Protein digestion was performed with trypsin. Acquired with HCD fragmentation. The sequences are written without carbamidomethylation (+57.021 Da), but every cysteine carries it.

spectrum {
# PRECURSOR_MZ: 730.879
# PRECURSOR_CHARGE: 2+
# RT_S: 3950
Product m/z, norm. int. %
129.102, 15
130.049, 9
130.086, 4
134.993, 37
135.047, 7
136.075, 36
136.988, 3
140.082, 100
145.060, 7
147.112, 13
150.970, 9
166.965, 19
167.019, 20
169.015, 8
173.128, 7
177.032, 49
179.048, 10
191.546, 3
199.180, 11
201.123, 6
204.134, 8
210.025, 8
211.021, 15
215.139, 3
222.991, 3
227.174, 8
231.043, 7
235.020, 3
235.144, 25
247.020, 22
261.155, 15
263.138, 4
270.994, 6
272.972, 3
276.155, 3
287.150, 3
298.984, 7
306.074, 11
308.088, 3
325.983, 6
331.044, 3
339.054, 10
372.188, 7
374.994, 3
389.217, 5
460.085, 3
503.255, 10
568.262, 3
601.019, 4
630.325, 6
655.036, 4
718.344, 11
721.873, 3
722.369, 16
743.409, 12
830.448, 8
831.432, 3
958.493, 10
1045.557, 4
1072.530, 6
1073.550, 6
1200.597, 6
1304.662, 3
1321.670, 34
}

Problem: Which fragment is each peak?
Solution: y1-H2O = 129.102 | y1-NH3 = 130.086 | y1 = 147.112 | y2 = 204.134 | y3 = 261.155 | y4-NH3 = 372.188 | y4 = 389.217 | y5 = 503.255 | b5 = 630.325 | y7 = 718.344 | precursor-H2O^2+ = 721.873 | precursor-NH3^2+ = 722.369 | b6 = 743.409 | y8 = 831.432 | b8 = 958.493 | y10 = 1045.557 | b9 = 1072.530 | b10 = 1200.597 | y12-NH3 = 1304.662 | y12 = 1321.670

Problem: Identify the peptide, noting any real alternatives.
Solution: [Acetyl]-PFETLLSQNQGGK (probable, 90%)

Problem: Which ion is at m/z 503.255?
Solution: The peak at m/z 503.255 is y5: the last 5 residues (NQGGK), charge 1+.

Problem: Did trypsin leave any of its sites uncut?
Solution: No missed sites.